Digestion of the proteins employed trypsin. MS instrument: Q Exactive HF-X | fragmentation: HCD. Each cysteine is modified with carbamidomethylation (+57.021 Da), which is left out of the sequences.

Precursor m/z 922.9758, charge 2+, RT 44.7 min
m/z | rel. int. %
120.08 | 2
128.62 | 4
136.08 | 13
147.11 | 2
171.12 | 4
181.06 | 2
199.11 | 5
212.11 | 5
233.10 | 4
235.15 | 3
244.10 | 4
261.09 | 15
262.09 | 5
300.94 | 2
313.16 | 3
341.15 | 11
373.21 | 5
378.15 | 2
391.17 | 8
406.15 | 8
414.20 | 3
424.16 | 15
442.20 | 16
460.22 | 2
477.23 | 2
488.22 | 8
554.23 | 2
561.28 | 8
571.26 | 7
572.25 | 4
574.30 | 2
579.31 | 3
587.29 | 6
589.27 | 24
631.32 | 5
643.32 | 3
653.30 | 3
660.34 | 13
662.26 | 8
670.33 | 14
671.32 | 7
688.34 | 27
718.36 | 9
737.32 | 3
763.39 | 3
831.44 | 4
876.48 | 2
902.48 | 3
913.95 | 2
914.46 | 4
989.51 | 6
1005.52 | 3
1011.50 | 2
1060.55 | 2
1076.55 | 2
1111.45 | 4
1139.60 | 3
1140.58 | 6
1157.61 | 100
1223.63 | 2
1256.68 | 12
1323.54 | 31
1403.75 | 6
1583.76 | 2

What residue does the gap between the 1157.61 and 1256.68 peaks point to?
That is a gap of 99.07, so it matches valine (V) (residue mass 99.07).

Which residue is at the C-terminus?
Lysine, written K.

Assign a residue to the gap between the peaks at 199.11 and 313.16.
Delta = 114.05; match: asparagine (N) (residue mass 114.04).

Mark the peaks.
147.11 y_1, 574.30 y_5, 631.32 y_6, 718.36 y_7, 831.44 y_8, 902.48 y_9, 989.51 y_10, 1060.55 y_11, 1157.61 y_12, 579.31 y_12(2+), 1256.68 y_13, 1403.75 y_14, 199.11 b_2, 313.16 b_3, 442.20 b_4, 589.27 b_5, 688.34 b_6, 1139.60 y_12-H2O, 1140.58 y_12-NH3, 571.26 b_5-H2O, 572.25 b_5-NH3, 670.33 b_6-H2O, 671.32 b_6-NH3, 171.12 a_2, 414.20 a_4, 561.28 a_5, 660.34 a_6, 914.46 precursor-NH3(2+), 212.11 internal PN, 244.10 internal NE, 341.15 internal PNE, 391.17 internal NEF, 488.22 internal PNEF, 587.29 internal PNEFV, 120.08 imm. F

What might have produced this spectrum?
TPNEFVPASALSGGNQQK
Confidence: 99%

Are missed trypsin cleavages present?
No, none.

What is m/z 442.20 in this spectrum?
The signal at m/z 442.20 corresponds to b_4, namely the first 4 residues (TPNE), charge 1+.

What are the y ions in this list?
y1, y5, y6, y7, y8, y9, y10, y11, y12, y13 and y14.